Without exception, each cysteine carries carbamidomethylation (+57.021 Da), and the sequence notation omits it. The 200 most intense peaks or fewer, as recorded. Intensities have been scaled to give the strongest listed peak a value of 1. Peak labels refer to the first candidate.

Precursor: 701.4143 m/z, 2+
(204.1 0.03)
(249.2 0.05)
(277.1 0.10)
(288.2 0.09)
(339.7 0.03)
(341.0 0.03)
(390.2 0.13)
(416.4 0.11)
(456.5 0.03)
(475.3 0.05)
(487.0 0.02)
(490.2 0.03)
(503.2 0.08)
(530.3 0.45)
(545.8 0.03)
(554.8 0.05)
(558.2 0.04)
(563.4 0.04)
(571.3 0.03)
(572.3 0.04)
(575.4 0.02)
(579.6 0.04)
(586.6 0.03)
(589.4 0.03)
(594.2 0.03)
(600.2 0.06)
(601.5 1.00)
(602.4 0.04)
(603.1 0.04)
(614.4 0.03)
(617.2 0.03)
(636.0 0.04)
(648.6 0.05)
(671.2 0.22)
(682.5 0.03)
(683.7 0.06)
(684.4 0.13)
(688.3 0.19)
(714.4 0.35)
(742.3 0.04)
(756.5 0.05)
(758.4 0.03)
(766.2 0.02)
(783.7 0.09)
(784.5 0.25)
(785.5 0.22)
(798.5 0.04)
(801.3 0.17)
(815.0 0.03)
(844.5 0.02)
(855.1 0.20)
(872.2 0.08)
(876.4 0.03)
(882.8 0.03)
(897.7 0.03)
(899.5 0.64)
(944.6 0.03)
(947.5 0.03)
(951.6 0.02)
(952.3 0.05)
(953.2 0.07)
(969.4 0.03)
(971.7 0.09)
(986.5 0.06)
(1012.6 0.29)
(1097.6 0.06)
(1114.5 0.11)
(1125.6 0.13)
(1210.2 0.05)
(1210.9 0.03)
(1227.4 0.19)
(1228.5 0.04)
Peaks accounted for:
  288.2 y2 +LR
  416.4 y3 +Q
  530.3 y4 +N
  601.5 y5 +A
  714.4 y6 +I
  899.5 y8 +NA
  1012.6 y9 +L
  1125.6 y10 +L
  563.4 y10^2
  277.1 b2 +YL
  390.2 b3 +L
  503.2 b4 +L
  617.2 b5 +N
  688.3 b6 +A
  801.3 b7 +I
  986.5 b9 +AN
  1114.5 b10 +Q
  1227.4 b11 +L
  600.2 b5-NH3
  671.2 b6-NH3
  784.5 b7-NH3
  969.4 b9-NH3
  1097.6 b10-NH3
  249.2 a2
  475.3 a4
  589.4 a5
  844.5 a8
  602.4 y5+i
  1228.5 b11+i
ID: YLLLNAIANQLR (99%)
Formula: C64H108N18O17 | Theoretical neutral mass: 1400.8140 Da | Precursor error: +0.0 ppm | Matched intensity: 70% | Bonds covered: 10 of 11 | Neutral mass: 1400.814 Da | Residues the ladder does not order: Y1-L2

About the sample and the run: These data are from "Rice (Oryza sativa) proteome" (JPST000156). Sample source (organism): Oryza sativa. The sample: material: undifferentiated cultured cells; extract: tryptic digest. The peptides result from digestion with trypsin. The data come from LTQ Orbitrap. Fragment m/z values are accurate only to about 0.5.